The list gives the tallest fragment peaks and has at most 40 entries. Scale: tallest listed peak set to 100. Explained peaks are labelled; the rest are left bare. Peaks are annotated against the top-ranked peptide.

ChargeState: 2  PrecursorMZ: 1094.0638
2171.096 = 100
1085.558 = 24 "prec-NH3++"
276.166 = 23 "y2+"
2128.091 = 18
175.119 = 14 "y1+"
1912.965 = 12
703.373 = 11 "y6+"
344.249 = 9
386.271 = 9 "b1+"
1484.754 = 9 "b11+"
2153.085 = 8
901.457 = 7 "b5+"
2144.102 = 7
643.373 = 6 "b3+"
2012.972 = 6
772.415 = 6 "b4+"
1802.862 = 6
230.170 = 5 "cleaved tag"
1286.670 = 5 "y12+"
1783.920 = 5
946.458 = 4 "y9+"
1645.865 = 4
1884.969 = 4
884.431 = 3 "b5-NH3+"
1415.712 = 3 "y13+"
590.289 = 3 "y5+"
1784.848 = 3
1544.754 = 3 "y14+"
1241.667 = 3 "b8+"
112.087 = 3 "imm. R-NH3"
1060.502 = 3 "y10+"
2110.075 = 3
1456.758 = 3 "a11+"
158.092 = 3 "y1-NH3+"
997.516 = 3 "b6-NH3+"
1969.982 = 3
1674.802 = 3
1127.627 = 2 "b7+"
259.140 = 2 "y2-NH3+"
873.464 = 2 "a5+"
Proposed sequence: (+229.16)-RQEEELLNGGEIGQETR
Reliability: confident
Alternatives: none close
Modifications: a TMT 6/10/11-plex tag on the N-terminus
Formula: C87[13C]4H152N27[15N]O34
Calculated monoisotopic mass: 2186.1130 Da
Mass error: +0.0 ppm
Share of listed intensity explained: 46%
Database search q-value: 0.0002
Stretches of unproven order: Q2-E3, G9-E11, G13-E15

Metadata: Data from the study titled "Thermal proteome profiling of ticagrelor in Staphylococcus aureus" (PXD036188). The sample comes from Staphylococcus aureus. Sample details: tmt mix: ticagrelor doses and temperatures (2D thermal proteome profiling). Digestion of the proteins employed trypsin. The mass spectrometer used for acquisition was Q Exactive.